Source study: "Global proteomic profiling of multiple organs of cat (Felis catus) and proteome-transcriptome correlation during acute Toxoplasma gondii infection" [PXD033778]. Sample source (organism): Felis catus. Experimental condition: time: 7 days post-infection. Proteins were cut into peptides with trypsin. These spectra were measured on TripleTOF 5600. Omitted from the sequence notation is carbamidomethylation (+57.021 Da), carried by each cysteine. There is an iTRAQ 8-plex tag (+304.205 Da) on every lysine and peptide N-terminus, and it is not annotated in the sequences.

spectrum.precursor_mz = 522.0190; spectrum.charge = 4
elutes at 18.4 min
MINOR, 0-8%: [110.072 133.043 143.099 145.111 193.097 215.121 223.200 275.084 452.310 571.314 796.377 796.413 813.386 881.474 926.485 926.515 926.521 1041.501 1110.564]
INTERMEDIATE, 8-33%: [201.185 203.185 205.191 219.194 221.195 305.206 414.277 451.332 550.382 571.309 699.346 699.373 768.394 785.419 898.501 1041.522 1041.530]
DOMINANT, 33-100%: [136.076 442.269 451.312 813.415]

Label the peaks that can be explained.
| m/z | ion |
|---|---|
| 451.312 | y(1)+ +K |
| 550.382 | y(2)+ +V |
| 442.269 | b(1)+ +H |
| 571.314 | b(2)+ +E |
| 699.373 | b(3)+ +Q |
| 813.415 | b(4)+ +N |
| 926.485 | b(5)+ +I |
| 1041.530 | b(6)+ +D |
| 813.386 | y(12)-H2O++ |
| 796.377 | b(4)-NH3+ |
| 414.277 | a(1)+ |
| 785.419 | a(4)+ |
| 898.501 | a(5)+ |
| 110.072 | imm(H) |
| 133.043 | imm(C(cam)) |
| 136.076 | imm(Y) |

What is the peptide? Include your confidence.
#1 HEQNIDCGGGYVK	99%

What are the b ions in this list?
b1, b2, b3, b4, b5 and b6.

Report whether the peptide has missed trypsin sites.
It has none.

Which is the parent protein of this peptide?
Calreticulin (CALR, A0ABI8ARZ6), residues 99 to 111.

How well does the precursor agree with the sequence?
Theoretical m/z = 522.0215, thus error = -4.9 ppm.